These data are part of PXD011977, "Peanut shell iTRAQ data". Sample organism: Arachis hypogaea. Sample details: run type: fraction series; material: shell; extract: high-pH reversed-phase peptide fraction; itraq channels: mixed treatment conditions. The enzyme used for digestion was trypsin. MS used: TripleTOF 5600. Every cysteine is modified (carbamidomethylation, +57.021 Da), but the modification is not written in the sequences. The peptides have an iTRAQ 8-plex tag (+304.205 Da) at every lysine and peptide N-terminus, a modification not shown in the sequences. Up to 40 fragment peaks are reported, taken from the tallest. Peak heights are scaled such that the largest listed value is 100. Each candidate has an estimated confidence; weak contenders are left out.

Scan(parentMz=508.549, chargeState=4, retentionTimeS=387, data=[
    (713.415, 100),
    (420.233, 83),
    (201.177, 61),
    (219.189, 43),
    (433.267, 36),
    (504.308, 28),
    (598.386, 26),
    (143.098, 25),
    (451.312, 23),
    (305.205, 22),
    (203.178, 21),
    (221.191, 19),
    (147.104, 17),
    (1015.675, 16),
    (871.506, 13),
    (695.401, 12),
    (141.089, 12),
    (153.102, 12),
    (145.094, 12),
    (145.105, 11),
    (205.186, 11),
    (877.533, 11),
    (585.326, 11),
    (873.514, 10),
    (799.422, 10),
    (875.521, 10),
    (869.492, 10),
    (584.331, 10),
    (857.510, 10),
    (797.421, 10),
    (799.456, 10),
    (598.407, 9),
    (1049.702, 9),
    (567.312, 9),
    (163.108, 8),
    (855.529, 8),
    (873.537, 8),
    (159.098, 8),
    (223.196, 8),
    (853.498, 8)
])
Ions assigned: 433.267 b1 | 504.308 b2 | 451.312 y1 | 1049.702 b4
ID: QAIKEESEGK (0.90)
Mods: only the fixed ones
Calculated mass: 2030.1776 Da
Bonds covered: 4 of 9
Residues whose order the peaks leave open: I3-K4, E5-G9